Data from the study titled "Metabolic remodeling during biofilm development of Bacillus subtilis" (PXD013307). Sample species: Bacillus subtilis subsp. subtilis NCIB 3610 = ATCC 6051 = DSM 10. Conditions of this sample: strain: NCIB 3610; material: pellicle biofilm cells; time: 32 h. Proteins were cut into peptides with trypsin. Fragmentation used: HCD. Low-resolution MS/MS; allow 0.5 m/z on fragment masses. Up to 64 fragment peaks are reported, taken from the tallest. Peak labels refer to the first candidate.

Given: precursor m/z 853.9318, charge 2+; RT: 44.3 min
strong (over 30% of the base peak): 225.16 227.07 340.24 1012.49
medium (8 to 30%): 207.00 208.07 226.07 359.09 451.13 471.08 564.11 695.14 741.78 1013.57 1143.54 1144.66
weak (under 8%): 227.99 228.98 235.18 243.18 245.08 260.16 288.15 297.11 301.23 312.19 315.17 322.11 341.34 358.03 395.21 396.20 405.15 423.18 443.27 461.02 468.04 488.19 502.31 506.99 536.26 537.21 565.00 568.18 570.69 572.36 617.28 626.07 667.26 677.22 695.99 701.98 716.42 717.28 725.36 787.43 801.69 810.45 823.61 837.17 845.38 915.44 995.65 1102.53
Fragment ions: {"y2 +LR": 288.15, "y3 +A": 359.09, "y4 +E": 488.19, "y5 +E": 617.28, "y6 +V": 716.42, "y7 +A": 787.43, "y8 +Q": 915.44, "y9 +P": 1012.49, "y10 +M": 1143.54, "y10^2+": 572.36, "y13^2+ +PEL": 741.78, "y14^2+ +H": 810.45, "b2 +SH": 225.16, "b3 +P": 322.11, "b4 +E": 451.13, "b5 +L": 564.11, "b6 +M": 695.14, "b2-H2O": 207.00, "b6-H2O": 677.22, "a4": 423.18, "a5": 536.26, "a6": 667.26, "b5 iso1": 565.00, "b6 iso1": 695.99, "y9 iso1": 1013.57, "y10 iso1": 1144.66}
ID: SHPELMPQAVEEALR
Chance of being right: 0.99
Other contenders: none in contention
Molecular formula: C73H119N21O24S
Calculated monoisotopic mass: 1705.8458 Da
Precursor error: +1.9 ppm
Cleavages seen: 13 of 14
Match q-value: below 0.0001
Source protein: Putative cytochrome P450 YjiB (yjiB, O34374)